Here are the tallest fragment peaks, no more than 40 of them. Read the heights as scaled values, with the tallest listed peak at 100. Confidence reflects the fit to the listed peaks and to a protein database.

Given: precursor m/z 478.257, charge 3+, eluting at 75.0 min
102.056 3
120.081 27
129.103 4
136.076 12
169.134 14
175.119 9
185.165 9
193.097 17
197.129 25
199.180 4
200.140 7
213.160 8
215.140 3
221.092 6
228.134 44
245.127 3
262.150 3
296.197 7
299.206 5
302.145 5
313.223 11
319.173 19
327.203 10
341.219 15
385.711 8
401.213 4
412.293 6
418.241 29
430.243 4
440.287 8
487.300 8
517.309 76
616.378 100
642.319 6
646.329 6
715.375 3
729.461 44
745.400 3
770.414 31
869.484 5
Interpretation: GYFPVVPGEPSRK
P(correct): 0.90
Alternative assignments: none close
Elemental formula: C67H101N17O18
Theoretical neutral mass: 1431.7510 Da
Intensity explained: 20%
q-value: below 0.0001
Neutral mass: 1431.749 Da
Residues the ladder does not order: G1-Y2, F3-V5, P7-E9, P10-K13
Annotation: 770.414 y7; 120.081 immonium F; 193.097 a2; 136.076 immonium Y; 487.300 y4; 385.711 y7 2+; 221.092 b2; 869.484 y8; 129.103 y1-H2O; 102.056 immonium E

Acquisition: Sample origin: Dreissena rostriformis bugensis. The sample: material: digestive gland. The proteins had been digested by trypsin. Instrument of acquisition: Q Exactive HF-X.